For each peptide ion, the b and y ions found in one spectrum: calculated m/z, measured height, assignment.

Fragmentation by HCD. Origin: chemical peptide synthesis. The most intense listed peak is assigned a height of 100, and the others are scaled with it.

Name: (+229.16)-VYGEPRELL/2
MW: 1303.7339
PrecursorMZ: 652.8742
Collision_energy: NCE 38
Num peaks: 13
132.102 3 y1
245.186 4 y2
329.239 32 b1
466.264 15 b6++
492.302 10 b2
530.785 10 b7++
549.323 14 b3
587.327 6 b8++
627.382 100 y5
678.366 92 b4
775.419 2 b5
813.446 7 y7
976.510 23 y8

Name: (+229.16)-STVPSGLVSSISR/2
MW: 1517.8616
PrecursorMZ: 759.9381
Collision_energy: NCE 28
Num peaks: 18
175.119 15 y1
262.151 4 y2
317.202 22 b1
418.250 30 b2
517.318 98 b3
549.299 6 y5
648.367 3 y6
701.403 5 b5
818.473 5 y8
871.509 13 b7
970.577 8 b8
1002.558 100 y10
1057.609 4 b9
1101.626 9 y11
1144.641 4 b10
1202.674 10 y12
1257.725 4 b11
1344.757 5 b12

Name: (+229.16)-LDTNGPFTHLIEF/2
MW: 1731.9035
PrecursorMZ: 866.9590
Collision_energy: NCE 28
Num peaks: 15
295.129 3 y2
343.254 9 b1
408.213 3 y3
458.281 33 b2
521.297 3 y4
606.814 67 b9++
658.356 21 y5
663.356 100 b10++
719.898 70 b11++
759.404 9 y6
784.420 64 b12++
974.514 3 b7
1060.546 21 y9
1075.562 9 b8
1275.637 3 y11

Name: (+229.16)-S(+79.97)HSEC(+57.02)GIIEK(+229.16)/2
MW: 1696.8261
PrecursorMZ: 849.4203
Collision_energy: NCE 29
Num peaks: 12
376.276 100 y1
397.169 52 b1
505.318 58 y2
618.402 61 y3
651.340 12 y9++
750.302 13 b4
788.508 30 y5
948.539 50 y6
1077.581 33 y7
1080.438 15 b7
1164.613 30 y8
1301.672 46 y9

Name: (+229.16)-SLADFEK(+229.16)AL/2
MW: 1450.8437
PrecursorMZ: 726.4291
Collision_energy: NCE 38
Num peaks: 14
317.202 63 b1
430.286 39 b2
501.323 25 b3
560.397 37 y3
616.350 100 b4
625.363 41 b7++
660.882 31 b8++
689.440 13 y4
763.419 15 b5
836.508 40 y5
892.461 22 b6
951.535 13 y6
1022.572 16 y7
1135.656 11 y8

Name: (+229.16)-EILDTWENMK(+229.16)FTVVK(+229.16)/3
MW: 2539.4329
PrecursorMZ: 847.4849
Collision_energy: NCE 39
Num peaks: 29
359.213 100 b1
376.276 77 y1
472.297 57 b2
475.344 46 y2
574.413 22 y3
585.381 29 b3
590.397 17 y6++
655.917 12 y7++
675.460 35 y4
700.408 82 b4
712.939 19 y8++
777.460 10 y9++
801.456 27 b5
822.529 34 y5
859.963 20 b10++
870.500 9 y10++
921.023 21 y11++
933.497 9 b11++
978.537 8 y12++
984.021 13 b12++
987.535 10 b6
1033.555 7 b13++
1035.079 8 y13++
1083.089 6 b14++
1091.621 5 y14++
1116.578 10 b7
1179.786 5 y6
1230.620 7 b8
1361.661 3 b9